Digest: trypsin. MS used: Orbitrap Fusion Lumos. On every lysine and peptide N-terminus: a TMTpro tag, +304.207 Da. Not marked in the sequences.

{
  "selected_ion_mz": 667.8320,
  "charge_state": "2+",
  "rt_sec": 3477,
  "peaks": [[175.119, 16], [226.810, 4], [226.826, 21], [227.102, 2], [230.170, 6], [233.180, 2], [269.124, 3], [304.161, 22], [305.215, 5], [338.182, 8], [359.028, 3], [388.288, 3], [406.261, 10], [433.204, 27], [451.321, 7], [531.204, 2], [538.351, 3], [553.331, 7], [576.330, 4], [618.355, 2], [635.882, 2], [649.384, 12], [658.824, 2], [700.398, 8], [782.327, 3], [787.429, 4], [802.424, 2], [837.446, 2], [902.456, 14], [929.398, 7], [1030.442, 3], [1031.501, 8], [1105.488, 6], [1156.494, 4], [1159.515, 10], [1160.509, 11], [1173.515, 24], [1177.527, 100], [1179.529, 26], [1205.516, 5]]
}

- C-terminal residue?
  Arginine [R].

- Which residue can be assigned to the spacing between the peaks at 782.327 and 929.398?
  gap=147.071; residue=phenylalanine (F); residue mass=147.068

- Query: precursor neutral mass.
  From (m/z − 1.00728) × 2 we get 1333.649 Da.

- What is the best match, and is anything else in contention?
  TFFSDEER (confidence 99%)

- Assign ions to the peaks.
  175.119 y_1
304.161 y_2
305.215 intact tag
406.261 b_1
433.204 y_3
531.204 y_4-NH3
553.331 b_2
658.824 prec-H2O²⁺
700.398 b_3
782.327 y_6
787.429 b_4
902.456 b_5
929.398 y_7
1031.501 b_6

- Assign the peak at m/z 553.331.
  Ion: b_2. m/z: 553.331. Corresponds to the first 2 residues (TF), charge 1+.

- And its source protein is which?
  Uncharacterized protein (Bd3588, Q6MHF9), residues 160 to 167.